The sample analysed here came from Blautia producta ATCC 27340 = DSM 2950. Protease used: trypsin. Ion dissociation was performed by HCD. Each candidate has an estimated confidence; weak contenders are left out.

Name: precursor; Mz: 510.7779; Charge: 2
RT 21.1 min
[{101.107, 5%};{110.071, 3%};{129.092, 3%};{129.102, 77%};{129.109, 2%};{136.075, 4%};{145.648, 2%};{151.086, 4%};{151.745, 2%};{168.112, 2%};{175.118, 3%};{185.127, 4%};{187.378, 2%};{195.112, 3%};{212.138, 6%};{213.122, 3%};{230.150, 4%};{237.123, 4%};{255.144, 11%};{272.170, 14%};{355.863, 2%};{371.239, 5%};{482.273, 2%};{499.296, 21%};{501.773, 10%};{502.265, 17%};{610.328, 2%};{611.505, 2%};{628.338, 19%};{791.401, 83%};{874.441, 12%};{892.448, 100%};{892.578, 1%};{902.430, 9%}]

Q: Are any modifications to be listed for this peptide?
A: No.

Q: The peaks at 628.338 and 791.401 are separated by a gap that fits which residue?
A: Peak-to-peak difference 163.063; matches tyrosine (Y), residue mass 163.063.

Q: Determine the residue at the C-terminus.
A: Arginine (R).

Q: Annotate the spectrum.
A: 175.12: y1, 272.17: y2, 371.24: y3, 499.30: y4, 628.34: y5, 791.40: y6, 892.45: y7, 230.15: b2, 255.14: y2-NH3, 482.27: y4-NH3, 610.33: y5-H2O, 874.44: y7-H2O, 212.14: b2-H2O, 213.12: b2-NH3, 101.11: a1, 501.77: precursor-H2O²⁺, 502.27: precursor-NH3²⁺, 136.08: immonium Y

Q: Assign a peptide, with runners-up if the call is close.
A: KTYEQVPR
Conf.: 99%
Other possibilities: none

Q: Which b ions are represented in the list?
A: b2.

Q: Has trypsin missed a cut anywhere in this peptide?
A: missed=1; after K1.